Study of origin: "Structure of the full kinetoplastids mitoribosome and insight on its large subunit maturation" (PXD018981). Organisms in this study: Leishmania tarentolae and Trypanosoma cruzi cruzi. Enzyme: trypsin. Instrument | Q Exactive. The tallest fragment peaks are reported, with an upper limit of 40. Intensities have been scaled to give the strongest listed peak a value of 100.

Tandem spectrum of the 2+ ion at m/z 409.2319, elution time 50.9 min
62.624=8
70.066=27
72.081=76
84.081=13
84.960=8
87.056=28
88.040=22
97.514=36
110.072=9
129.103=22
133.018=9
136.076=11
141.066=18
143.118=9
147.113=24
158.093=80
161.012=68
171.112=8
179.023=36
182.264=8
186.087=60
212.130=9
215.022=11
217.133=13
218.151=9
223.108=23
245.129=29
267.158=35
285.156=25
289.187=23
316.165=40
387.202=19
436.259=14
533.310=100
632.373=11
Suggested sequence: NAVPFAAK, 99%
Modified residues: none; Theoretical neutral mass: 816.4494 Da; Mass error: -0.2 ppm; Matched intensity: 70%; Neutral mass: 816.449 Da
Fragment matches: y1 at 147.113, y2 at 218.151, y3 at 289.187, y4 at 436.259, y5 at 533.310, y5 2+ at 267.158, y6 at 632.373, b2 at 186.087, b3 at 285.156, y1-H2O at 129.103, a1 at 87.056, a2 at 158.093, AV-CO internal at 143.118, AV internal at 171.112, PF-CO internal at 217.133, PF internal at 245.129, PFA internal at 316.165, PFAA internal at 387.202, P immonium at 70.066, V immonium at 72.081, K-NH3 immonium at 84.081